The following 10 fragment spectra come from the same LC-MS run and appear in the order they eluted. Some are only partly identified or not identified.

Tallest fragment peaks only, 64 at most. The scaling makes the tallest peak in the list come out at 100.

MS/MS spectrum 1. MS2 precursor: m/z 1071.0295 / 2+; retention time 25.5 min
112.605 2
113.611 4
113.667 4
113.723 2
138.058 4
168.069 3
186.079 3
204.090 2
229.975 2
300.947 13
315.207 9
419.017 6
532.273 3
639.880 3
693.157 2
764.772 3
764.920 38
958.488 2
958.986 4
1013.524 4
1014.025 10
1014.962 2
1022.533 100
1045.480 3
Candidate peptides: no confident match

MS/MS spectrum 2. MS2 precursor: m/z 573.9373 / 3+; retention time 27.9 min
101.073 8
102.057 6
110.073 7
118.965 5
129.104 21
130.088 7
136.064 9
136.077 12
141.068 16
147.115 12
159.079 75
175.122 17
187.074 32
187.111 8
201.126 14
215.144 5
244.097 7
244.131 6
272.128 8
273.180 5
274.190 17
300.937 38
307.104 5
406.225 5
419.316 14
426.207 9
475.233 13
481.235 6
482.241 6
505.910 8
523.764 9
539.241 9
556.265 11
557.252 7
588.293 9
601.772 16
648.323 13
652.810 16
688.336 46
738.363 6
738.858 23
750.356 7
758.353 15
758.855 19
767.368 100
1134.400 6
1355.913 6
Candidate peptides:
- DAGTAERNQENMEVR (confidence 99%)
Peak annotations:
101.073 8 imm. Q
102.057 6 imm. E
110.073 7 unknown
118.965 5 unknown
129.104 21 unknown
130.088 7 unknown
136.064 9 unknown
136.077 12 unknown
141.068 16 unknown
147.115 12 unknown
159.079 75 a2
175.122 17 y1
187.074 32 b2
187.111 8 unknown
201.126 14 unknown
215.144 5 unknown
244.097 7 b3
244.131 6 unknown
272.128 8 unknown
273.180 5 unknown
274.190 17 y2
300.937 38 unknown
307.104 5 unknown
406.225 5 unknown
419.316 14 unknown
426.207 9 unknown
475.233 13 unknown
481.235 6 unknown
482.241 6 unknown
505.910 8 unknown
523.764 9 unknown
539.241 9 unknown
556.265 11 unknown
557.252 7 unknown
588.293 9 y9(2+)
601.772 16 unknown
648.323 13 y5
652.810 16 y10(2+)
688.336 46 y11(2+)
738.363 6 unknown
738.858 23 y12(2+)
750.356 7 unknown
758.353 15 unknown
758.855 19 y13-17(2+)
767.368 100 y13(2+)
1134.400 6 unknown
1355.913 6 unknown

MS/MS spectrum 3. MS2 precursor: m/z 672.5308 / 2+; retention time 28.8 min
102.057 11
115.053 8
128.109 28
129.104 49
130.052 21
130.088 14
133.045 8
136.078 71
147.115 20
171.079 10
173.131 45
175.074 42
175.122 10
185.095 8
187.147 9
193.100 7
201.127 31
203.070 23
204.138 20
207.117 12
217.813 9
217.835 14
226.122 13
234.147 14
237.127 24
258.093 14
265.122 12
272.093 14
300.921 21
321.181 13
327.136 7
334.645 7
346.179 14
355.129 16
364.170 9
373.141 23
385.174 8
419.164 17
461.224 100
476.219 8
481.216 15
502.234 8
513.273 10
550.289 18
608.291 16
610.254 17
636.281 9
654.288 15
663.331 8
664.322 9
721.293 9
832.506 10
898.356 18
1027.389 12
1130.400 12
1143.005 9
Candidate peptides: unidentified

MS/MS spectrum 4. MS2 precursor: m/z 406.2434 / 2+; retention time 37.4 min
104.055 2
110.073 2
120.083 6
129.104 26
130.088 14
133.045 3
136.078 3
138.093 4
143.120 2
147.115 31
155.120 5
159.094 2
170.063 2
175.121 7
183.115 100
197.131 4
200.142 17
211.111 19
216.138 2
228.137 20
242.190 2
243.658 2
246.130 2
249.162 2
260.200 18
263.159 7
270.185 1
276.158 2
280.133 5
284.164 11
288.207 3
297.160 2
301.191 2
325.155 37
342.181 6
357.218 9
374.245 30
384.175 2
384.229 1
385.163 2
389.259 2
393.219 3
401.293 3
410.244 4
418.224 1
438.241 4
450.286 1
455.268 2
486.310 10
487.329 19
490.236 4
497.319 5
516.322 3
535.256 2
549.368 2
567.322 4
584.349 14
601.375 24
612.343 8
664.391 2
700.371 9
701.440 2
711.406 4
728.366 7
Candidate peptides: unknown

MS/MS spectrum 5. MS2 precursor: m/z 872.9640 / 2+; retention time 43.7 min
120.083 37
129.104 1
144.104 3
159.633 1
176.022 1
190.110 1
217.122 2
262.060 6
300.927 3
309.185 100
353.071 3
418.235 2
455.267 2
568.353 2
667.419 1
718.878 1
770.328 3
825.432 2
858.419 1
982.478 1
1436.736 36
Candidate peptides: unidentified

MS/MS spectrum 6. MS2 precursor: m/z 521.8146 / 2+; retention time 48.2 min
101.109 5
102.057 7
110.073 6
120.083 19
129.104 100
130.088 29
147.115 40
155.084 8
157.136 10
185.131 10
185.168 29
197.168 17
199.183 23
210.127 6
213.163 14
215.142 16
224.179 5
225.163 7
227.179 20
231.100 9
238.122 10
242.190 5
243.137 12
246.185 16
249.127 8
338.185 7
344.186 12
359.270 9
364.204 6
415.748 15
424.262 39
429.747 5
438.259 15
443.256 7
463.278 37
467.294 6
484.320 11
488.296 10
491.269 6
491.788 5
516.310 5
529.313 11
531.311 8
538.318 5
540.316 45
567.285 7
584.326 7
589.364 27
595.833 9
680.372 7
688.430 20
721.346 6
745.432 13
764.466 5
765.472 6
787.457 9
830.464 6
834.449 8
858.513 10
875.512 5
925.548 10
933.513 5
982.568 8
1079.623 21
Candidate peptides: not identified

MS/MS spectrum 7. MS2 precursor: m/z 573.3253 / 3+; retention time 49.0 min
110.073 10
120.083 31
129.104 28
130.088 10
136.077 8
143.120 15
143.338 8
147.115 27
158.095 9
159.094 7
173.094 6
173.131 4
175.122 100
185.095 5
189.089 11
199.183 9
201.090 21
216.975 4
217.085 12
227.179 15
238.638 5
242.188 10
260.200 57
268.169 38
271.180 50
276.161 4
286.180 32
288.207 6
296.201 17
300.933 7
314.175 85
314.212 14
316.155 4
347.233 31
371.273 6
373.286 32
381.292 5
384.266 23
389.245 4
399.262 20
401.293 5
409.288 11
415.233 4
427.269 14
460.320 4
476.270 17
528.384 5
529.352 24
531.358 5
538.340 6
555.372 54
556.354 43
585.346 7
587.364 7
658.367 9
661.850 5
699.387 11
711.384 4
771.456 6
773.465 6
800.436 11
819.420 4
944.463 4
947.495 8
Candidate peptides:
- LKEMGVIFTNGLNGPK (confidence 90%)
Peak annotations:
110.073 10 unknown
120.083 31 imm. F
129.104 28 y1-18
130.088 10 y1-17
136.077 8 unknown
143.120 15 unknown
143.338 8 unknown
147.115 27 y1
158.095 9 unknown
159.094 7 unknown
173.094 6 unknown
173.131 4 unknown
175.122 100 unknown
185.095 5 unknown
189.089 11 unknown
199.183 9 unknown
201.090 21 unknown
216.975 4 unknown
217.085 12 unknown
227.179 15 unknown
238.638 5 unknown
242.188 10 b2
260.200 57 unknown
268.169 38 unknown
271.180 50 unknown
276.161 4 unknown
286.180 32 unknown
288.207 6 unknown
296.201 17 unknown
300.933 7 unknown
314.175 85 unknown
314.212 14 unknown
316.155 4 unknown
347.233 31 unknown
371.273 6 unknown
373.286 32 unknown
381.292 5 unknown
384.266 23 unknown
389.245 4 unknown
399.262 20 unknown
401.293 5 unknown
409.288 11 unknown
415.233 4 y4
427.269 14 unknown
460.320 4 unknown
476.270 17 unknown
528.384 5 unknown
529.352 24 unknown
531.358 5 unknown
538.340 6 unknown
555.372 54 unknown
556.354 43 unknown
585.346 7 y6
587.364 7 unknown
658.367 9 b6
661.850 5 unknown
699.387 11 y7
711.384 4 unknown
771.456 6 b7
773.465 6 unknown
800.436 11 y8
819.420 4 unknown
944.463 4 unknown
947.495 8 y9

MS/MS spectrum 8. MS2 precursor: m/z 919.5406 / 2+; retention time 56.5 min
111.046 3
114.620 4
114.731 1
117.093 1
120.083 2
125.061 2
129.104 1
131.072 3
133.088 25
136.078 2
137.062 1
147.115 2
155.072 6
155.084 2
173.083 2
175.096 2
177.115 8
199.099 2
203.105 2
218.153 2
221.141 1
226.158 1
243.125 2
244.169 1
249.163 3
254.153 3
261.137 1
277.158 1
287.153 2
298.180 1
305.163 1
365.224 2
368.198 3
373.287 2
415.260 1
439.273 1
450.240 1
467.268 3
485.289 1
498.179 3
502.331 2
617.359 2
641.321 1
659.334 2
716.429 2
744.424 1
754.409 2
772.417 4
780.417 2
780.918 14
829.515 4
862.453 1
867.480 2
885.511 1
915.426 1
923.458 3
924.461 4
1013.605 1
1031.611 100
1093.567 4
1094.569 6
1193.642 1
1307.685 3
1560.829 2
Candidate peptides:
- KLM[Oxidation]IELTTAYREILK (confidence 30%)
- something unlisted (confidence 70%)
Peak annotations:
111.046 3 unknown
114.620 4 unknown
114.731 1 unknown
117.093 1 unknown
120.083 2 unknown
125.061 2 unknown
129.104 1 y1-18
131.072 3 unknown
133.088 25 unknown
136.078 2 imm. Y
137.062 1 unknown
147.115 2 y1
155.072 6 unknown
155.084 2 unknown
173.083 2 unknown
175.096 2 unknown
177.115 8 unknown
199.099 2 unknown
203.105 2 unknown
218.153 2 unknown
221.141 1 unknown
226.158 1 unknown
243.125 2 unknown
244.169 1 unknown
249.163 3 unknown
254.153 3 unknown
261.137 1 unknown
277.158 1 unknown
287.153 2 unknown
298.180 1 unknown
305.163 1 unknown
365.224 2 unknown
368.198 3 unknown
373.287 2 y3
415.260 1 unknown
439.273 1 unknown
450.240 1 unknown
467.268 3 unknown
485.289 1 y4-17
498.179 3 unknown
502.331 2 y4
617.359 2 unknown
641.321 1 unknown
659.334 2 unknown
716.429 2 unknown
744.424 1 b6
754.409 2 unknown
772.417 4 unknown
780.417 2 unknown
780.918 14 b13-18(2+)
829.515 4 unknown
862.453 1 unknown
867.480 2 unknown
885.511 1 unknown
915.426 1 unknown
923.458 3 unknown
924.461 4 unknown
1013.605 1 unknown
1031.611 100 unknown
1093.567 4 unknown
1094.569 6 unknown
1193.642 1 unknown
1307.685 3 unknown
1560.829 2 b13-18

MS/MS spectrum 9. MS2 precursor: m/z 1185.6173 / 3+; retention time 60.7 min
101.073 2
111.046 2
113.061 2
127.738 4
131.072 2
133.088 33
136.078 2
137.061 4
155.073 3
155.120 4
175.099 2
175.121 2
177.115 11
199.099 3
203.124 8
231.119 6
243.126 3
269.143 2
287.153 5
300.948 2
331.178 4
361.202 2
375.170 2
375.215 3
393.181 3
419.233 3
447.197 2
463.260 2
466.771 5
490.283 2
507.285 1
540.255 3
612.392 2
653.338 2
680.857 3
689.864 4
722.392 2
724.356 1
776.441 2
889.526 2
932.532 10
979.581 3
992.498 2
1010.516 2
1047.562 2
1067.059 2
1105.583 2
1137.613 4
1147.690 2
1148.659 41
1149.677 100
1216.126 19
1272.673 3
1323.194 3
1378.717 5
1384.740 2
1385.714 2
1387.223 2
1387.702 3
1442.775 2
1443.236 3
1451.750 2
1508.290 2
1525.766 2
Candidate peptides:
- YTQFLQQTIPADLSGLHVC[Carbamidomethyl]LDGANGATAPLLNR (confidence 60%)
- something unlisted (confidence 40%)
Peak annotations:
101.073 2 imm. Q
111.046 2 unknown
113.061 2 unknown
127.738 4 unknown
131.072 2 unknown
133.088 33 unknown
136.078 2 imm. Y
137.061 4 unknown
155.073 3 unknown
155.120 4 unknown
175.099 2 unknown
175.121 2 y1
177.115 11 unknown
199.099 3 unknown
203.124 8 unknown
231.119 6 unknown
243.126 3 unknown
269.143 2 unknown
287.153 5 unknown
300.948 2 unknown
331.178 4 unknown
361.202 2 unknown
375.170 2 b3-18
375.215 3 unknown
393.181 3 b3
419.233 3 unknown
447.197 2 unknown
463.260 2 unknown
466.771 5 unknown
490.283 2 unknown
507.285 1 unknown
540.255 3 b4
612.392 2 y5
653.338 2 b5
680.857 3 unknown
689.864 4 unknown
722.392 2 unknown
724.356 1 unknown
776.441 2 unknown
889.526 2 unknown
932.532 10 unknown
979.581 3 unknown
992.498 2 b8-18
1010.516 2 b8
1047.562 2 unknown
1067.059 2 unknown
1105.583 2 b9-18
1137.613 4 y12-17
1147.690 2 unknown
1148.659 41 unknown
1149.677 100 unknown
1216.126 19 unknown
1272.673 3 unknown
1323.194 3 unknown
1378.717 5 y27-18(2+)
1384.740 2 unknown
1385.714 2 unknown
1387.223 2 unknown
1387.702 3 y27(2+)
1442.775 2 y28-18(2+)
1443.236 3 y28-17(2+)
1451.750 2 y28(2+)
1508.290 2 y29(2+)
1525.766 2 y15-17

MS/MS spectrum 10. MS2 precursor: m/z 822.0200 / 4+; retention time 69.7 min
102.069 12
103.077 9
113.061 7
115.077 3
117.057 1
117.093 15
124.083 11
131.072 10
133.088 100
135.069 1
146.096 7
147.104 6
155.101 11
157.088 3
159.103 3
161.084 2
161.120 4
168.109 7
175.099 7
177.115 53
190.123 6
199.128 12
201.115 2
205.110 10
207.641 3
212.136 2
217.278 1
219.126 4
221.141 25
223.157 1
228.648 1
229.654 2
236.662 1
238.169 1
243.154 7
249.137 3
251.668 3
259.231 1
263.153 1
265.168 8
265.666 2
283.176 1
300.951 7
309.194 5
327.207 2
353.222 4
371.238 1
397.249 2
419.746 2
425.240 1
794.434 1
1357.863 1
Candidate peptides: none found

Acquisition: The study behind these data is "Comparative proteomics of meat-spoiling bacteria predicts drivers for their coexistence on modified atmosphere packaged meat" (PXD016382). Five meat-spoiling bacteria (Brochothrix thermosphacta and four lactic acid bacteria of the genera Carnobacterium and Leuconostoc) were grown in a meat simulation medium under constant aeration with air, 100% N2, 30% CO2/70% O2 or 30% CO2/70% N2. The study asks how oxygen and carbon dioxide reshape each species' proteome, using label-free quantitative proteomics of exponential-phase cells from triplicate cultures. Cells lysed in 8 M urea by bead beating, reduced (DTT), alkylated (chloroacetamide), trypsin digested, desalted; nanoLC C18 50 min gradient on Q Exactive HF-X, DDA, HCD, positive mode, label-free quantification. Sample details: material: bacterial cells; medium: meat simulation medium; time: exponential growth phase. Digestion of the proteins employed trypsin. The spectra come from Q Exactive HF-X, and fragmentation was by HCD.